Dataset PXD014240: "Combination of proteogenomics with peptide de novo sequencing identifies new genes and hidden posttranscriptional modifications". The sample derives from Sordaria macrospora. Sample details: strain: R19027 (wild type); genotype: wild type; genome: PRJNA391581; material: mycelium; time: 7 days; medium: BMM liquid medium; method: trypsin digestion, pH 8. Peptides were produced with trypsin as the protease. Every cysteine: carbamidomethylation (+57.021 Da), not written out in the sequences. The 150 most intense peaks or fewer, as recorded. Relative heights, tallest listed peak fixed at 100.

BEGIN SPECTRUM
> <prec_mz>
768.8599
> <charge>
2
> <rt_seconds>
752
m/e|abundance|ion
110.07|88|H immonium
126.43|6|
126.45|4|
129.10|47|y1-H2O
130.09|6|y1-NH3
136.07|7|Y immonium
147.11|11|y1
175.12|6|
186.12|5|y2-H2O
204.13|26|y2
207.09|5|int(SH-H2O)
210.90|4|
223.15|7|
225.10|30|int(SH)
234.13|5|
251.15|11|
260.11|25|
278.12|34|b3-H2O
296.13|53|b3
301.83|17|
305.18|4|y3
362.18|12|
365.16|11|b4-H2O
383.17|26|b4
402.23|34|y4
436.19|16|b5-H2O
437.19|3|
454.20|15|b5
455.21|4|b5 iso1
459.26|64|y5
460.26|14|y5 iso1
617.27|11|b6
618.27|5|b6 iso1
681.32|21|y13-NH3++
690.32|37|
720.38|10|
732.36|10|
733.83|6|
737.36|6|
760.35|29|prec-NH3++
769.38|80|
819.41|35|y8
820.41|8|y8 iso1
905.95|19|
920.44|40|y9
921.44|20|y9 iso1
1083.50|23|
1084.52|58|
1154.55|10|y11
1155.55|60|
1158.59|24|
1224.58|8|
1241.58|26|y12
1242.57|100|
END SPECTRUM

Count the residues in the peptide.
15 amino acid residues.

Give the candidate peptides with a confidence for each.
ASHSAYTSCLGPTGK
Probability correct: 99%
Other possibilities: -

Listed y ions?
y1, y2, y3, y4, y5, y8, y9, y11 and y12.